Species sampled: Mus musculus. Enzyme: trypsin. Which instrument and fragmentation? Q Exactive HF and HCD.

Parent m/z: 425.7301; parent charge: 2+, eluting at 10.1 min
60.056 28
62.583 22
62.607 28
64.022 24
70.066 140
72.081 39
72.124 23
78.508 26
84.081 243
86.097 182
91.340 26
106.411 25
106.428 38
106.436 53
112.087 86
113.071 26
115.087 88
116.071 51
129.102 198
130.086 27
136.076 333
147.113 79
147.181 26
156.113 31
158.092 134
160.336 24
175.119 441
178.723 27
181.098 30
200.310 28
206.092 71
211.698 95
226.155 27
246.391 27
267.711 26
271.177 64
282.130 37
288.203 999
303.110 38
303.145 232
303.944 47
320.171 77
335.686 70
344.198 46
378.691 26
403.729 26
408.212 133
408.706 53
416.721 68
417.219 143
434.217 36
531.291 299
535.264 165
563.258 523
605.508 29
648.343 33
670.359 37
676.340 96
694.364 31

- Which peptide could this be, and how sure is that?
  YRGGEIR [0.95]

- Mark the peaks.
  175.119 (y1); 288.203 (y2); 531.291 (y5); 344.198 (y6^2); 320.171 (b2); 434.217 (b4); 563.258 (b5); 282.130 (b5^2); 676.340 (b6); 158.092 (y1-NH3); 271.177 (y2-NH3); 670.359 (y6-NH3); 335.686 (y6-NH3^2); 303.145 (b2-NH3); 535.264 (a5); 648.343 (a6); 416.721 (prec-H2O^2); 417.219 (prec-NH3^2); 86.097 (L/I immonium); 112.087 (R-NH3 immonium); 136.076 (Y immonium)

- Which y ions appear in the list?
  y1, y2, y5 and y6.

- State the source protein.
  Cytochrome b-c1 complex subunit 2, mitochondrial (Uqcrc2, Q9DB77), residues 253 to 259.

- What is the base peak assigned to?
  m/z 288.203 is labelled y2, which refers to the last 2 residues (IR), charge 1+.

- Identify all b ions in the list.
  b2, b4, b5 and b6.